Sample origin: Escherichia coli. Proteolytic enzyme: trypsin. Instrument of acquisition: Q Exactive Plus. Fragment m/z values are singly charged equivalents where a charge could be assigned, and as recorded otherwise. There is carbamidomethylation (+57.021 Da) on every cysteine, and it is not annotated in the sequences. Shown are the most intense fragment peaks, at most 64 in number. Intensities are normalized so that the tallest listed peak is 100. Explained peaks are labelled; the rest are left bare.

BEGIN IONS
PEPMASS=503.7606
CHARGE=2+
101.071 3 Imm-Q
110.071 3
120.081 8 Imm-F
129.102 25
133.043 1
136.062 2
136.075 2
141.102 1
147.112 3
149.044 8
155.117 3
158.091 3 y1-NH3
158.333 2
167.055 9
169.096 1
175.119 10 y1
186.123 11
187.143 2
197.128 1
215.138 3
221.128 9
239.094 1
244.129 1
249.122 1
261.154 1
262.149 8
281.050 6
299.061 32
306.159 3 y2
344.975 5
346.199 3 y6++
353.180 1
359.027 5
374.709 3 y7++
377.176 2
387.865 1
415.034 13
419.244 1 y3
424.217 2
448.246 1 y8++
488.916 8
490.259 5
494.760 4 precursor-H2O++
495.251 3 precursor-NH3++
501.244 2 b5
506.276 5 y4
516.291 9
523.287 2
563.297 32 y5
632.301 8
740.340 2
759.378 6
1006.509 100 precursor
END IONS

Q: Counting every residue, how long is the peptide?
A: 9 residues.

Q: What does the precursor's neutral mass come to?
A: Using (m/z − 1.00728) × 2, the mass is 1005.507 Da.

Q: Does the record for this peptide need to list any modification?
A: Yes, the following: cyclisation to pyroglutamate on the N-terminus.

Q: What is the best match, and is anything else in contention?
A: (pyro)-QFGKGSIMR
ID confidence: 0.99
Also possible: none

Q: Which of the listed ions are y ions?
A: y1, y2, y3, y4, y5, y6, y7 and y8.

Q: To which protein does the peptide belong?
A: Protein RecA (recA, P0A7G8), residues 21 to 29.

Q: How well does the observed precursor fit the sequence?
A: The m/z calculates to 503.7606, so the error is +0.1 ppm.